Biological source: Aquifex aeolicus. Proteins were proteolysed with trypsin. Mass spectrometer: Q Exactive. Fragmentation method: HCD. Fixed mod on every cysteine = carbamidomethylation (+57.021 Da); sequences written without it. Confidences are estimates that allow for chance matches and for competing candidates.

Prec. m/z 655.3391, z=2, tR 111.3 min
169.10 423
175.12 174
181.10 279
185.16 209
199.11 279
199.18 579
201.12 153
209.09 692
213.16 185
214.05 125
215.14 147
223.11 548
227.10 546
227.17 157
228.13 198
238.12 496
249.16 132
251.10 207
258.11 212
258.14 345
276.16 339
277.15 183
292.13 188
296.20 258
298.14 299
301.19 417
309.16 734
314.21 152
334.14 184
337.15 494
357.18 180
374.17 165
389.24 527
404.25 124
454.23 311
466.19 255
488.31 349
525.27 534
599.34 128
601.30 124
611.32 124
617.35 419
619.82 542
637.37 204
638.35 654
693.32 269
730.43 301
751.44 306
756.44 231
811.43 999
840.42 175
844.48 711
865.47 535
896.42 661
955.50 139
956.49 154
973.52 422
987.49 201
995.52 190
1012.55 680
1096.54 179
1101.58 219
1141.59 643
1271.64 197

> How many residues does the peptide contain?
A total of 12 residues.

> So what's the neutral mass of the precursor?
M = (m/z − 1.00728) × 2 = 1308.664 Da.

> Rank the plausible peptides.
APEFNIIAGSYK [probable]

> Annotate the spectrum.
mz,ion
169.10,b2
298.14,b3
374.17,int. PEF
454.23,y4
525.27,y5
601.30,int. PEFNI
611.32,y11-NH3(2+)
619.82,y11(2+)
638.35,y6
751.44,y7
865.47,y8
995.52,y9-NH3
1012.55,y9
1141.59,y10

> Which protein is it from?
Porin (aq_1862, O67714), residues 110 to 121.

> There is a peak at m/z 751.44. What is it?
m/z 751.44 is y7: the last 7 residues (IIAGSYK), charge 1+.